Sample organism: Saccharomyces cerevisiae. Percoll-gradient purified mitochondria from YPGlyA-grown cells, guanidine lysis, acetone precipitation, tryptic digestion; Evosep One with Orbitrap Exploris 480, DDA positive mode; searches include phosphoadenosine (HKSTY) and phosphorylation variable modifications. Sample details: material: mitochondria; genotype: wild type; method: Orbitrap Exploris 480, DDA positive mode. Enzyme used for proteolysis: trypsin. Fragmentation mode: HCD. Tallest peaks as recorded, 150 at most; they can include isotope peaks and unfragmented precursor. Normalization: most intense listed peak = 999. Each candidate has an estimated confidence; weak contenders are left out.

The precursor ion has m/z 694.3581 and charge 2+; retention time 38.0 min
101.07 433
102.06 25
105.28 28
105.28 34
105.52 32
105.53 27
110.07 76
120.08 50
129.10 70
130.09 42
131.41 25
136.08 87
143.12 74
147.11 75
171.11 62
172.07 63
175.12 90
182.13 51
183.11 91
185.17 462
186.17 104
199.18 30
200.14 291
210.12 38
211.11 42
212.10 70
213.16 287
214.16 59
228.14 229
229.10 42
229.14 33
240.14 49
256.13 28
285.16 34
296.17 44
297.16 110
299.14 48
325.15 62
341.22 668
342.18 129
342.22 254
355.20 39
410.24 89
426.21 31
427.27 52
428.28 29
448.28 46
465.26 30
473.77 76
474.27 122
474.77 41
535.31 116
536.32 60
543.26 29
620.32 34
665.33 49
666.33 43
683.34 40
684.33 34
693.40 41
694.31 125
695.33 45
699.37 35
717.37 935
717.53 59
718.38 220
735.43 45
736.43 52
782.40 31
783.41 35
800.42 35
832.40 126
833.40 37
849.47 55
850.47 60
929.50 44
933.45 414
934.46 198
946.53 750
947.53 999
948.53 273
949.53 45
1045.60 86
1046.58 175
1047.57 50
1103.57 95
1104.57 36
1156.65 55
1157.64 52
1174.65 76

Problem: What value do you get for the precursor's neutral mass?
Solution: In daltons, 1386.702, from (m/z − 1.00728) × 2.

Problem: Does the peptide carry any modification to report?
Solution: No reportable modification.

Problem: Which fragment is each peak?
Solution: 717.37 (y6), 933.45 (y8), 718.38 (y6 isotope), 934.46 (y8 isotope), 342.18 (b4), 832.40 (y7), 175.12 (y1), 143.12 (a2), 325.15 (b4-NH3), 171.11 (b2), 229.10 (internal GNG), 833.40 (y7 isotope), 699.37 (y6-H2O), 620.32 (y5), 285.16 (b3), 543.26 (internal PSMNI)

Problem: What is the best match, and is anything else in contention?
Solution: LGNGITDPSMNIR (prob. 0.99)
Likely interfering peptide: LVQVPNSISTTVK/2 at m/z 693.41, with 147.11 (y1), 213.16 (b2), 341.22 (b3), 448.28 (y4), 535.31 (y5), 735.43 (y7), 849.47 (y8), 946.53 (y9), 1045.60 (y10)